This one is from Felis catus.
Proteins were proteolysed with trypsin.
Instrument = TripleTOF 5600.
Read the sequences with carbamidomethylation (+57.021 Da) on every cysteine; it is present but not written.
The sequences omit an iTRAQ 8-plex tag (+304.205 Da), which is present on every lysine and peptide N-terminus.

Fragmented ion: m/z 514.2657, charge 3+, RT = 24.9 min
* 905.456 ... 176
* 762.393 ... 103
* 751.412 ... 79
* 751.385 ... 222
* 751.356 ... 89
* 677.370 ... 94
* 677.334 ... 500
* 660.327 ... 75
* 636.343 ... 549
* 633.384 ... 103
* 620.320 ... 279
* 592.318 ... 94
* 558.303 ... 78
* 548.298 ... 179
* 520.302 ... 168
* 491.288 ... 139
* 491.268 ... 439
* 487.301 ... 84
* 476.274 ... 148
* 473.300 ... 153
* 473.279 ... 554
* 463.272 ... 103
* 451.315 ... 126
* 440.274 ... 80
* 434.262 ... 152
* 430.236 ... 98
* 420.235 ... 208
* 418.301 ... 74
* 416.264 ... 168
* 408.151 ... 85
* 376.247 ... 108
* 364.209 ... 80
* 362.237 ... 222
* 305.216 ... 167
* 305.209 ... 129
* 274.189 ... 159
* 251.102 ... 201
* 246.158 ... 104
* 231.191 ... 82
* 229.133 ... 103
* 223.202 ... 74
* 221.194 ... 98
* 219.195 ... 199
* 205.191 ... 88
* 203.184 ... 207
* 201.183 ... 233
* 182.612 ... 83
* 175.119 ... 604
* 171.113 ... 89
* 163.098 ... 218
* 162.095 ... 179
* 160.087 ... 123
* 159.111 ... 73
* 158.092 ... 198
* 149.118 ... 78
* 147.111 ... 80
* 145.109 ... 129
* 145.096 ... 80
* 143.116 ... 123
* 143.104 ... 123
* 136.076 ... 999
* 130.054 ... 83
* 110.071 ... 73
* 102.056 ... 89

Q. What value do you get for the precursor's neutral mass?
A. 1539.775 Da, from (m/z − 1.00728) × 3.

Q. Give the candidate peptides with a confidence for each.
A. {"GEEGLDYGGIAR": "85%", "GEEGLDYGGLAR": "10%"}
These differ only by I and L, which have the same mass.

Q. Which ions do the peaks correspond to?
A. 136.076 imm(Y) | 175.119 y1 | 473.279 y5 | 636.343 y6 | 677.334 b4 | 491.268 b2 | 620.320 b3 | 362.237 b1 | 751.385 y7 | 158.092 y1-NH3 | 905.456 b6 | 416.264 y4 | 246.158 y2 | 229.133 y2-NH3 | 592.318 a3 | 102.056 imm(E) | 171.113 internal GL

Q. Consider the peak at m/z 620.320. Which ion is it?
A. m/z 620.320 is assigned as b3, that is, the first 3 residues (GEE), charge 1+.

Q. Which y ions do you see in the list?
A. y1, y2, y4, y5, y6 and y7.

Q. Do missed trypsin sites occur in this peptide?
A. Missed cleavages: none.